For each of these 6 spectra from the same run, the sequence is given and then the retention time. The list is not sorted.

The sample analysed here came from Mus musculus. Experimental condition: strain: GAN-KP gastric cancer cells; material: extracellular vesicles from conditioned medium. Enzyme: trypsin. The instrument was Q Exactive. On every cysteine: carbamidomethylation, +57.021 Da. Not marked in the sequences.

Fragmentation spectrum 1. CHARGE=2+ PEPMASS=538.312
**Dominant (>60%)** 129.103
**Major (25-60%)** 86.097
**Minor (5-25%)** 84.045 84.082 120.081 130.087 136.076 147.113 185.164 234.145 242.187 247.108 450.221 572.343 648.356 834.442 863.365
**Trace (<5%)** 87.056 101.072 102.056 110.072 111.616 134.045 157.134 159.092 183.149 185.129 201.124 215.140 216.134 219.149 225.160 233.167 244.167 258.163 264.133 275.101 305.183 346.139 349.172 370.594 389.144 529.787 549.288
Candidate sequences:
1. LKWVVTDSK | 99%
Ions assigned: 84.082 = immonium K-NH3, 86.097 = immonium L/I, 129.103 = y1-H2O, 130.087 = y1-NH3, 147.113 = y1, 159.092 = immonium W, 216.134 = y2-H2O, 225.160 = b2-NH3, 234.145 = y2, 242.187 = b2, 349.172 = y3, 450.221 = y4, 549.288 = y5, 648.356 = y6, 834.442 = y7
Eluted at 21.8 min

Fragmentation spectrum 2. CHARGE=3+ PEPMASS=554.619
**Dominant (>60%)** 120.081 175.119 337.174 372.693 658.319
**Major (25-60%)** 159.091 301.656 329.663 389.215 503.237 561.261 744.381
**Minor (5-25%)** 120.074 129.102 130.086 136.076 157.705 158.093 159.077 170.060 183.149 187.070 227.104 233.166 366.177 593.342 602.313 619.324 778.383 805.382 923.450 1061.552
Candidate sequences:
1. HLDHVAALFPGDVDR | 99%
Ions assigned: 120.081 = immonium F, 158.093 = y1-NH3, 175.119 = y1, 301.656 = b5++, 329.663 = y6++, 337.174 = b6++, 366.177 = b3, 372.693 = b7++, 389.215 = y3, 503.237 = b4, 561.261 = y5, 602.313 = b5, 658.319 = y6, 744.381 = b7, 805.382 = y7
Eluted at 34.1 min

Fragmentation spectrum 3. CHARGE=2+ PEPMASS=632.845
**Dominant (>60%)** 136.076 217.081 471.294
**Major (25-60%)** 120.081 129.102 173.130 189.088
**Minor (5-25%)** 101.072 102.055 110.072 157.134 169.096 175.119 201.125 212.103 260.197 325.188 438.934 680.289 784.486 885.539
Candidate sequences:
1. SEYTSLLPNLK | 99%
Ions assigned: 102.055 = immonium E, 129.102 = y1-H2O, 136.076 = immonium Y, 173.130 = int SL-CO, 189.088 = a2, 201.125 = int SL, 212.103 = int PN, 217.081 = b2, 260.197 = y2, 325.188 = int LPN, 471.294 = y4, 784.486 = y7, 885.539 = y8
Eluted at 44.5 min

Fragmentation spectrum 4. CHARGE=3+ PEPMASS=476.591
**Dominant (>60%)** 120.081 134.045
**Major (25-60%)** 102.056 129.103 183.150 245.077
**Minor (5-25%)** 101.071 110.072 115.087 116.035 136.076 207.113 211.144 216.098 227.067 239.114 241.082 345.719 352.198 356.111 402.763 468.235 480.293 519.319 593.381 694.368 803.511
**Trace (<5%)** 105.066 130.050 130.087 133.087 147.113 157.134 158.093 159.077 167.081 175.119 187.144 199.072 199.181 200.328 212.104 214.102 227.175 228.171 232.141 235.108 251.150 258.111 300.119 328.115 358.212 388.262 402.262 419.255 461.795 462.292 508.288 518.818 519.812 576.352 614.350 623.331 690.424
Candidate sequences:
1. LKTHLPIFSQED | 99%
Ions assigned: 101.071 = immonium Q, 102.056 = immonium E, 110.072 = immonium H, 116.035 = y1-H2O, 120.081 = immonium F, 134.045 = y1, 183.150 = int LP-CO, 207.113 = int FS-CO, 211.144 = int LP, 216.098 = int SQ, 232.141 = b4-NH3++, 235.108 = int FS, 239.114 = int TH, 245.077 = y2-H2O, 251.150 = int HL, 258.111 = int QE, 345.719 = b6++, 352.198 = int THL, 358.212 = int PIF, 402.262 = b7++, 480.293 = b4, 519.319 = b9++, 576.352 = b5-NH3, 593.381 = b5, 690.424 = b6, 803.511 = b7
Eluted at 36.2 min

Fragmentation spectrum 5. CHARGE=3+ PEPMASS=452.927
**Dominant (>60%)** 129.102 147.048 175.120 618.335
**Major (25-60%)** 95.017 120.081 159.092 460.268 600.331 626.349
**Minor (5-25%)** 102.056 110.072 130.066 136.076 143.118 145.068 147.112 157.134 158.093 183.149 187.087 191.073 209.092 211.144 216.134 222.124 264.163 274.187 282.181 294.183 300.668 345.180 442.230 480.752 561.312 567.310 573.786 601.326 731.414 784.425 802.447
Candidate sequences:
1. SKEPIALGTWVR | 99%
Ions assigned: 102.056 = immonium E, 158.093 = y1-NH3, 159.092 = immonium W, 175.120 = y1, 183.149 = int PI-CO, 211.144 = int PI, 216.134 = b2, 222.124 = y3-NH3++, 274.187 = y2, 282.181 = int PIA, 300.668 = y5-H2O++, 345.180 = b3, 442.230 = b4, 460.268 = y3, 561.312 = y4, 600.331 = y5-H2O, 618.335 = y5, 626.349 = b6, 731.414 = y6, 802.447 = y7
Eluted at 36.4 min

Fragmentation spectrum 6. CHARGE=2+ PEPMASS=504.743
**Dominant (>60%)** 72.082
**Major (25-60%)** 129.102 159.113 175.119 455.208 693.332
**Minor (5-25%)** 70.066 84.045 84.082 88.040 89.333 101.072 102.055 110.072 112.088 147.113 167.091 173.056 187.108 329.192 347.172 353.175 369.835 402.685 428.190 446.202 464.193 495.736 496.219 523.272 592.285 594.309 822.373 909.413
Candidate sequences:
1. VSETKCER | 99%
Ions assigned: 72.082 = immonium V, 84.045 = immonium E-H2O, 84.082 = immonium K-NH3, 102.055 = immonium E, 112.088 = immonium R-NH3, 159.113 = a2, 175.119 = y1, 187.108 = b2, 347.172 = y5++, 402.685 = y6-H2O++, 446.202 = y7-H2O++, 455.208 = y7++, 464.193 = y3, 495.736 = prec-H2O++, 496.219 = prec-NH3++, 592.285 = y4, 693.332 = y5, 822.373 = y6, 909.413 = y7
Eluted at 4.8 min